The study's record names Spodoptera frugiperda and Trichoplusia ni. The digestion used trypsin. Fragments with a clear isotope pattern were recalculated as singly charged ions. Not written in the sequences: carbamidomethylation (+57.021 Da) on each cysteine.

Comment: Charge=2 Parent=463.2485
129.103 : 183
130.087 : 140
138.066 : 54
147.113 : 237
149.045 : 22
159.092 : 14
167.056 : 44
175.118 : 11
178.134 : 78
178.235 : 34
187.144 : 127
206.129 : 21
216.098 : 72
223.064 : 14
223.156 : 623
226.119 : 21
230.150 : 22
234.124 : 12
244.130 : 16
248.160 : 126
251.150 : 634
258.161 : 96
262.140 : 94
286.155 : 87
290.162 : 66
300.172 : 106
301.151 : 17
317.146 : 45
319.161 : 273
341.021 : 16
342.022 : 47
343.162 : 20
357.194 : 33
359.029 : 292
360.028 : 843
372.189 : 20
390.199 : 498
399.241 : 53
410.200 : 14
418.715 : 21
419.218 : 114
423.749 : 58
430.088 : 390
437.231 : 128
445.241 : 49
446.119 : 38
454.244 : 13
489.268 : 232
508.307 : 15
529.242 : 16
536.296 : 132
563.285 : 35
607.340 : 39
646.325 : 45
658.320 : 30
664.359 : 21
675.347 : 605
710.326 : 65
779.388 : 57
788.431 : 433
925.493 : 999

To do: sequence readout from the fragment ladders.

The precursor's neutral mass is 924.482 Da, given m/z 463.2485 and charge 2+.

y series, read from the C-terminus, beginning at water plus a proton (19.018):
y1 147.113: +128.095 = K
y2 262.140: +115.027 = D
y3 319.161: +57.021 = G
y4 390.199: +71.038 = A
y5 489.268: +99.069 = V
y6 675.347: +186.079 = W
y7 788.431: +113.084 = L/I
Last y ion to MH+: 137.06 = H

b series (read from the N-terminus; start 1.007, a proton):
b2 251.150: +250.143 = a gap that could be H + L/I
b3 437.231: +186.081 = W
b4 536.296: +99.065 = V
b5 607.340: +71.044 = A
b6 664.359: +57.019 = G
b7 779.388: +115.029 = D
What remains between the final b ion and the whole peptide (MH+, less water)? 128.09 = K

HLWVAGDK is the matched peptide, and its calculated mass is 924.482 Da. The masses do not tell L from I, so that choice is not read from the ladders.

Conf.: 0.99
Marked peaks: 147.113 y1; 262.140 y2; 319.161 y3; 390.199 y4; 489.268 y5; 675.347 y6; 788.431 y7; 251.150 b2; 437.231 b3; 536.296 b4; 607.340 b5; 664.359 b6; 779.388 b7; 129.103 y1-H2O; 130.087 y1-NH3; 244.130 y2-H2O; 301.151 y3-H2O; 372.189 y4-H2O; 658.320 y6-NH3; 419.218 b3-H2O; 223.156 a2; 508.307 a4; 454.244 p-H2O^2; 925.493 p; 258.161 int WV-CO; 286.155 int WV; 300.172 int LW; 343.162 int VAGD; 357.194 int WVA; 399.241 int LWV; 159.092 W immonium